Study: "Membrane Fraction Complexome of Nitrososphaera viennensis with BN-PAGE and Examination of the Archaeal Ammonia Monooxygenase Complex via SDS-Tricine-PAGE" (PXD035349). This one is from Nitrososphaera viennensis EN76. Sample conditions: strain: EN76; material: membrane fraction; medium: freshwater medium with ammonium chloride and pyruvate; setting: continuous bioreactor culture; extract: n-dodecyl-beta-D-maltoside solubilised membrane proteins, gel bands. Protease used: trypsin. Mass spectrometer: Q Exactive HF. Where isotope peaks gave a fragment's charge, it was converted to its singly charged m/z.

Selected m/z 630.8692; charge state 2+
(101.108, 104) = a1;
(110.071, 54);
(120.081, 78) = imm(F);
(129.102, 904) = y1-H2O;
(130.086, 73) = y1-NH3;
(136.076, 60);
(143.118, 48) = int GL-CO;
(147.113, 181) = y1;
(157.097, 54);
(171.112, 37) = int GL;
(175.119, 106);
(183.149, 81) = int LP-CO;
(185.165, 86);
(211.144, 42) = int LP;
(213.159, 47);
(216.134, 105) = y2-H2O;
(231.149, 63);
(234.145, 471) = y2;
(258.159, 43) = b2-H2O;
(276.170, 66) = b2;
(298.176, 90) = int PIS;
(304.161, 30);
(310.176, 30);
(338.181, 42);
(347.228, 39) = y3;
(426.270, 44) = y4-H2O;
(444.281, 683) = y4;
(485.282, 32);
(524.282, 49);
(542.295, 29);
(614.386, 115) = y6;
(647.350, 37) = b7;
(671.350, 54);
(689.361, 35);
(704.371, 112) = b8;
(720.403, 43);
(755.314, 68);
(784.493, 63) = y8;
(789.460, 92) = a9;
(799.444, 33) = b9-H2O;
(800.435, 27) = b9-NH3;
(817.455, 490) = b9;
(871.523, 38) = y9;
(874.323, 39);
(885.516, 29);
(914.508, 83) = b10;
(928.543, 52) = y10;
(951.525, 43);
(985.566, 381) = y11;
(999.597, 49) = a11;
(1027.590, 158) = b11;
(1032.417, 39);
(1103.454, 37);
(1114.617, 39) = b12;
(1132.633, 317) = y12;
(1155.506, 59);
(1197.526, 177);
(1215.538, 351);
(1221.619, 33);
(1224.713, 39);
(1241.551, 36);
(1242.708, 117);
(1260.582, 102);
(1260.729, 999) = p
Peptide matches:
1. KFGGSGLGLPISK (confidence 99%)
Modified residues: none; Theoretical neutral mass: 1259.7238 Da; Mass error: +0.1 ppm; Cleavages seen: 11 of 12; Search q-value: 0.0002; Source protein: histidine kinase (NVIE_001570, A0A060HME2); Protein's organism: Nitrososphaera viennensis; Precursor neutral mass: 1259.724 Da